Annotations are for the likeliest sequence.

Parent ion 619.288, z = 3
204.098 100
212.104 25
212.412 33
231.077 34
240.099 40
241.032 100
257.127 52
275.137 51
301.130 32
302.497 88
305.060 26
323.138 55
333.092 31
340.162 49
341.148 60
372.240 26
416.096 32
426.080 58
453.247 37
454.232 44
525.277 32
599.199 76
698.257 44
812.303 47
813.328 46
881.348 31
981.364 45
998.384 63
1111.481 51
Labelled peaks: 204.10 = y2, 257.13 = y3-18, 275.14 = y3, 599.20 = b4, 698.26 = b5, 812.30 = b6, 981.36 = b7-17, 998.38 = b7, 1111.48 = b8
Possible identities: {"VC(+119.00)NYVNWIQQTIAAN": 0.85}
Modifications: cysteinylation on C2
Calculated monoisotopic mass: 1854.8393 Da
Explained intensity: 38%
Protein match: Trypsin (P00761)
Neutral mass: 1854.842 Da
Residues the ladder does not order: V1-Y4, Q9-I12, A14-N15

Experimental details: Sample from Homo sapiens. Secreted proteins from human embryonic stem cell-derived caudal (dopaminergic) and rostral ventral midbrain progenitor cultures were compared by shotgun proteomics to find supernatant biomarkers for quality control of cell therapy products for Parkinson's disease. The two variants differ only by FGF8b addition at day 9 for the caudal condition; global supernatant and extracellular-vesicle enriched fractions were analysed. Sample details: method: label-free LC-MS/MS, Q Exactive HF-X. Cleavage enzyme: trypsin. Fragmentation was carried out by HCD.